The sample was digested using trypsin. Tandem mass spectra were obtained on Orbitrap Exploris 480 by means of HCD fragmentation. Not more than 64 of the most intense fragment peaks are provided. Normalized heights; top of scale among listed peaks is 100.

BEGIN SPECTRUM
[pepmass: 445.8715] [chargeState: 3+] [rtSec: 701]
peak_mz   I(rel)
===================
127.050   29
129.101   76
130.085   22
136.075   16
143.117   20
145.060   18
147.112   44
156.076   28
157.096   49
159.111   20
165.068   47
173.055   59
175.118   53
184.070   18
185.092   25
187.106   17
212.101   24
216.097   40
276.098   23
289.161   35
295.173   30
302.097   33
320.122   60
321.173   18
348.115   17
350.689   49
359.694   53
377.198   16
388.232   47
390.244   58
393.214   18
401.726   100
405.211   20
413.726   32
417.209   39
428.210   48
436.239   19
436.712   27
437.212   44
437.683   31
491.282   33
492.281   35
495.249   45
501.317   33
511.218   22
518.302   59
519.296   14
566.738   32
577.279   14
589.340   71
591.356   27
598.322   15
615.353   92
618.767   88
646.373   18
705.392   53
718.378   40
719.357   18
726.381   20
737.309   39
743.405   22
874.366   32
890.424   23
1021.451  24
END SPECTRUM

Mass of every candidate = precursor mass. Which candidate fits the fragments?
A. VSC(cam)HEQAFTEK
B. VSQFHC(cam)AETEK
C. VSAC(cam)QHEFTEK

The peptide is VSQFHC(cam)AETEK (B). Matching b and y ions: 4 for A, 9 for B and 4 for C.

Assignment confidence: 99%
Fragment matches:
147.112  y(1)
377.198  y(3)
577.279  y(5)
737.309  y(6)
874.366  y(7)
437.683  y(7)++
511.218  y(8)++
618.767  y(10)++
187.106  b(2)
129.101  y(1)-H2O
130.085  y(1)-NH3
566.738  y(9)-NH3++
159.111  a(2)